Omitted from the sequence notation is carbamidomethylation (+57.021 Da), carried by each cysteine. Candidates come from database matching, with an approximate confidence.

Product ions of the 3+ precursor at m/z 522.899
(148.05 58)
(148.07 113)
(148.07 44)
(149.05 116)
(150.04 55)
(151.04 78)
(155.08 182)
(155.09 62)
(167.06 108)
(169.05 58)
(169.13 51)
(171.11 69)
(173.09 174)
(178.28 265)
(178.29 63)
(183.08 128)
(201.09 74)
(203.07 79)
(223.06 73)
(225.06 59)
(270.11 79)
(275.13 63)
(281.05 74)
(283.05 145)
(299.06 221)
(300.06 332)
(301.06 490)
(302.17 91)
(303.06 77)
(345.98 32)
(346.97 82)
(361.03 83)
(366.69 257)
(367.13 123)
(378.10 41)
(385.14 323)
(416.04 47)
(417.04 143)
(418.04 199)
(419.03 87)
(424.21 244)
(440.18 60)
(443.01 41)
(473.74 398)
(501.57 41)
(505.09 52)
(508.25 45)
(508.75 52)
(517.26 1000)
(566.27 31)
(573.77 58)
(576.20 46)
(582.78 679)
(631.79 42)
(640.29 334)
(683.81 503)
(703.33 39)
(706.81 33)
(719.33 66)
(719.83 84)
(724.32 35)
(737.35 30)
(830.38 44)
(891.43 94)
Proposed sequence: EASDMSVDETGGGRR (prob. 99%)
PTMs: none
Chemical formula: C59H99N21O27S
Theoretical neutral mass: 1565.6740 Da
Bond coverage: 9 of 14
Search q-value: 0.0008
Observed mass: 1565.675 Da
Annotated peaks: 173.09 is a2 | 183.08 is b2-18 | 201.09 is b2 | 203.07 is internal SD | 270.11 is b3-18 | 302.17 is y6(2+) | 366.69 is y7(2+) | 385.14 is b4-18 | 424.21 is y8(2+) | 473.74 is y9(2+) | 508.25 is y10-18(2+) | 508.75 is y10-18(2+) isotope | 517.26 is y10(2+) | 573.77 is y11-18(2+) | 582.78 is y11(2+) | 640.29 is y12(2+) | 683.81 is y13(2+) | 719.33 is y14(2+) | 719.83 is y14(2+) isotope | 830.38 is y8-17

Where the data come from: The sample: organism: Bacillus subtilis; material: purified RNA polymerase complex; genotype: RNAP from helD and rpoE (delta) deletion strain; treatment: HelD added; extract: SEC-enriched crosslinked peptides; fraction: SEC fraction 7. Digest: trypsin. Measurements were performed with Orbitrap Fusion Lumos as the instrument.